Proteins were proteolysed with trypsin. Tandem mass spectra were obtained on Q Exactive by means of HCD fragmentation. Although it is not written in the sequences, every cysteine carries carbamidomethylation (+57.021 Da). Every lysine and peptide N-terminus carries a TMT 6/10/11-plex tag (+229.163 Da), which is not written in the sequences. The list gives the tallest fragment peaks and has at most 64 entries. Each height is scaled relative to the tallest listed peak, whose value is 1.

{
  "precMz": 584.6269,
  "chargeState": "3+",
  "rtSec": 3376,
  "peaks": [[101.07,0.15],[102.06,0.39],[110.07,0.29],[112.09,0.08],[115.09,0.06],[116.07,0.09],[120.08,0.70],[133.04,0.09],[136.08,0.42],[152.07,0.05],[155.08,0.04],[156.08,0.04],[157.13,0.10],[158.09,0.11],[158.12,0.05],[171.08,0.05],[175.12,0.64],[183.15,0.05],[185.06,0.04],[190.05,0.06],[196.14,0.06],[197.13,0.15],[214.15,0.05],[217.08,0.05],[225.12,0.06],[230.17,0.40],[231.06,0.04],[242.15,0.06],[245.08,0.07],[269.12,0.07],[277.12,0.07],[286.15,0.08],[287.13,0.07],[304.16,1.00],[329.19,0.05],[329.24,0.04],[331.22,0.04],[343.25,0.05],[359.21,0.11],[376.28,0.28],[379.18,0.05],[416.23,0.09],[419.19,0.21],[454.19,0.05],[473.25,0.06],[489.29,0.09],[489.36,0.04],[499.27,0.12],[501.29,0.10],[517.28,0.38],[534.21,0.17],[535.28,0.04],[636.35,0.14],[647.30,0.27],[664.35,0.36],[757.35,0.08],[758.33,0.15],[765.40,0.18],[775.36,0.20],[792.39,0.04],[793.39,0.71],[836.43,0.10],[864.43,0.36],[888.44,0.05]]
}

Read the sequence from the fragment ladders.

Precursor record: m/z 584.6269 | charge 3+ | neutral mass 1750.859 Da.

Reading from the C-terminal end, the y series starts at water plus a proton (19.018):
y1 175.12: +156.10 = R
y2 304.16: +129.04 = E
y3 419.19: +115.03 = D
y4 534.21: +115.02 = D
y5 647.30: +113.09 = L/I
y6 775.36: +128.06 = Q
y7 888.44: +113.08 = L/I
Step from the final y ion to the whole peptide (MH+): 863.43 = a gap of unknown composition

b ions, from the N-terminus, starting at a proton (1.007):
b1 359.21: +358.20 = E with the terminal +229.16
b2 416.23: +57.02 = G
b3 517.28: +101.05 = T
b4 664.35: +147.07 = F
b5 793.39: +129.04 = E
b6 864.43: +71.04 = A

We match the spectrum to EGTFEAIQLDDER, calculated mass 1750.858 Da. The mass differences alone cannot distinguish L from I.

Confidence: very strong
Fragment ions: [(101.07, "imm Q"), (102.06, "imm E"), (112.09, "imm R-17"), (120.08, "imm F"), (158.09, "y1-17"), (175.12, "y1"), (214.15, "int IQ-28"), (217.08, "int DE-28"), (230.17, "intact tag"), (231.06, "int DD"), (242.15, "int IQ"), (245.08, "int DE"), (277.12, "int FE"), (286.15, "y2-18"), (287.13, "y2-17"), (304.16, "y2"), (331.22, "a1"), (359.21, "b1"), (379.18, "y6-18^2+"), (416.23, "b2"), (419.19, "y3"), (489.29, "a3"), (499.27, "b3-18"), (517.28, "b3"), (534.21, "y4"), (636.35, "a4"), (647.30, "y5"), (664.35, "b4"), (757.35, "y6-18"), (758.33, "y6-17"), (765.40, "a5"), (775.36, "y6"), (793.39, "b5"), (836.43, "a6"), (864.43, "b6"), (888.44, "y7")]